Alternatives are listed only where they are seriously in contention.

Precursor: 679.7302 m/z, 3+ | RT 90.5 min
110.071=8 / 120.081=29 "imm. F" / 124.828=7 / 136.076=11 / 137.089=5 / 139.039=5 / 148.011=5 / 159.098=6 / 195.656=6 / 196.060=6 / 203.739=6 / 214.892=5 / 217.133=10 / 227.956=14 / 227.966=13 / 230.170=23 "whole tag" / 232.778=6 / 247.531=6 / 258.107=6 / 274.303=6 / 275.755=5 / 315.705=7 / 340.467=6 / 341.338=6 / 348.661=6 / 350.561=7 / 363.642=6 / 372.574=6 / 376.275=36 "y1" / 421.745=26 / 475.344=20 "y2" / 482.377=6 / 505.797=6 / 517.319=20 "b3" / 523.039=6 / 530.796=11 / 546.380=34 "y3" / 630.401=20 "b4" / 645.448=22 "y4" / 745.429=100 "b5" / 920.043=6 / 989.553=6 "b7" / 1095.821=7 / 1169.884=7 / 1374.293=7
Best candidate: [TMT6plex]-SSLIDPFAANFVAVK[TMT6plex]
Posterior probability: 0.99
Elemental formula: C90[13C]8H155N19[15N]2O25; Precursor mass error: -1.2 ppm; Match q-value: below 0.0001; Taxon: Drosophila melanogaster; Observed mass: 2036.169 Da

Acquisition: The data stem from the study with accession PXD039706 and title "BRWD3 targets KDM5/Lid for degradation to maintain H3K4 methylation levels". Species sampled: Drosophila melanogaster. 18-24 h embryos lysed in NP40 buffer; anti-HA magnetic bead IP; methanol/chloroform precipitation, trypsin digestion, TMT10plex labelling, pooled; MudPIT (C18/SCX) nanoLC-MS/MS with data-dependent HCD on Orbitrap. Conditions of this sample: material: embryos; time: 18-24 h after egg laying; extract: anti-HA immunoprecipitation; mixed conditions: BRWD3-HA IP and Oregon-R control IP, 3 replicates each. The proteins had been digested by trypsin. Spectra were recorded on Orbitrap Fusion using HCD fragmentation.